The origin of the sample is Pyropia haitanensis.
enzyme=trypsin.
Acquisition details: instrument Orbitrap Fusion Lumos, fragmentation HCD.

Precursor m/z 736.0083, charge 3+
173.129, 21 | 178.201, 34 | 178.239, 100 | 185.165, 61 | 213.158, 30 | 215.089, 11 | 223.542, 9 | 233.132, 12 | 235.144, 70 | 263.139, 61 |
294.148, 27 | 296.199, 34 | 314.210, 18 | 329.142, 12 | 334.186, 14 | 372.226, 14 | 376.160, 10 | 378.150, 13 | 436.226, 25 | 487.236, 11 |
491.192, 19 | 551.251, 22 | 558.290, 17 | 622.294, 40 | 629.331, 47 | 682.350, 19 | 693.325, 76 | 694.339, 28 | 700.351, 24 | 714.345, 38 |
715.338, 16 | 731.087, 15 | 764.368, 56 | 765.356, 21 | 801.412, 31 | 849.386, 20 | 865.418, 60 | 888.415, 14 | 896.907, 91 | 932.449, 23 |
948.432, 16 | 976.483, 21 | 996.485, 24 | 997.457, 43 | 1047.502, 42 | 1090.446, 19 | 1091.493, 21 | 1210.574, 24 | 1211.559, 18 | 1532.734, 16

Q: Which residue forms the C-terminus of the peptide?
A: That is lysine (K).

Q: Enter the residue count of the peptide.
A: 21 residues.

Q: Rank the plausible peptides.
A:
1) YVAPTSVEEAYMTAAADAAM(ox)K (0.99)

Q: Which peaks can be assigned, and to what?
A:
693.325  y7
235.144  a2
263.139  b2
865.418  y9
764.368  y8
629.331  y7-CH4SO
1047.502  b10
622.294  y6
801.412  y9-CH4SO
294.148  y2
436.226  y4
1210.574  b11
932.449  y10-CH4SO
551.251  y5
976.483  b9
558.290  y6-CH4SO
888.415  y17²⁺
372.226  y4-CH4SO